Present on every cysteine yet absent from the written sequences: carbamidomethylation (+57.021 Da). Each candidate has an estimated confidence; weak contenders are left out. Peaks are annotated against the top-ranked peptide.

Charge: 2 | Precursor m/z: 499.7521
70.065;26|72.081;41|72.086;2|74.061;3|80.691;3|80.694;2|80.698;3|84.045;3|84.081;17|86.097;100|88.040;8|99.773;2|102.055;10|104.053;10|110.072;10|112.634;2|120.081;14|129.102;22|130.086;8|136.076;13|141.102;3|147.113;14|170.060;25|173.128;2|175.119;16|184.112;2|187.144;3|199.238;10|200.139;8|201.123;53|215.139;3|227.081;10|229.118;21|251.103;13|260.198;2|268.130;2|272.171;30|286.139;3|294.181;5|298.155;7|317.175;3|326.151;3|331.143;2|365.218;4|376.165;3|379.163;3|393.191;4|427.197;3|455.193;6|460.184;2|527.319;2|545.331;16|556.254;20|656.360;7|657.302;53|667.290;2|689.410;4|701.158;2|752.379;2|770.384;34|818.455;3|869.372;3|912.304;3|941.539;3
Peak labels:
y1+ +R	175.119
y3+ +MS	393.191
y4+ +Y	556.254
y5+ +T	657.302
y6+ +L	770.384
b2+ +DL	229.118
y3-NH3+	376.165
y6-H2O+	752.379
a1+	88.040
a2+	201.123
LT-CO internal	187.144
LT internal	215.139
imm(T)	74.061
imm(L/I)	86.097
imm(M)	104.053
imm(Y)	136.076
Putative IDs:
#1 DLLTYMSR, probability 99%
Modifications: none
Formula: C43H71N11O14S
Calculated mass: 997.4903 Da
Precursor error: -0.6 ppm
Bond coverage: 5 of 7
Neutral mass: 997.490 Da

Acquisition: The sample is from Schistosoma mansoni. Conditions of this sample: material: esophageal fragment; time: adult, 45 days after mouse infection. Cleaved with trypsin.